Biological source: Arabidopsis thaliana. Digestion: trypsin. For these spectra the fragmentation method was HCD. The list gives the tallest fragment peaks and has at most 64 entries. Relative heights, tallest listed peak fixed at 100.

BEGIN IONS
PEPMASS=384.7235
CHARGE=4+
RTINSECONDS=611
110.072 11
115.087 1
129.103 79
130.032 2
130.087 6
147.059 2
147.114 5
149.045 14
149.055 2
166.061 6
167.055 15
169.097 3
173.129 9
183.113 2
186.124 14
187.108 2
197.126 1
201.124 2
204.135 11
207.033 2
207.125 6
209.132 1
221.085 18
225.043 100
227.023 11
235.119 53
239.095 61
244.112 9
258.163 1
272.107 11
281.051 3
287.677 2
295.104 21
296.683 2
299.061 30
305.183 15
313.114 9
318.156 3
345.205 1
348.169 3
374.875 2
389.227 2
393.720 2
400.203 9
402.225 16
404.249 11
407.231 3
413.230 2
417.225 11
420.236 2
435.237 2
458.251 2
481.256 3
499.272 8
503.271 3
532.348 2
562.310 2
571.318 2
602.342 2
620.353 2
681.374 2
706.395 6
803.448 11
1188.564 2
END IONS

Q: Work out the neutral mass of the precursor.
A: That works out to 1534.865 Da: (m/z − 1.00728) × 4.

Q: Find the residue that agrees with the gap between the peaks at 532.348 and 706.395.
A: The gap comes to 174.047. The residue that fits is cysteine (C) with propionamide, residue mass 174.046.

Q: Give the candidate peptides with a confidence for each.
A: IGKPHTVPC(pam)KVTGK
Confidence: 90%
Lower-ranked matches: none close

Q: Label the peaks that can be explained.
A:
110.072 imm. H
129.103 y1-H2O
130.087 y1-NH3
147.114 y1
186.124 y2-H2O
187.108 y2-NH3
204.135 y2
258.163 b5-H2O^2
305.183 y3
402.225 y7^2
404.249 y4
413.230 y11^3
532.348 y5
706.395 y6
803.448 y7

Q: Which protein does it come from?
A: Small ribosomal subunit protein uS5y/uS5u/uS5v (RPS2B, Q93VB8), residues 167 to 180; the same sequence is also encoded elsewhere (other genes: 14).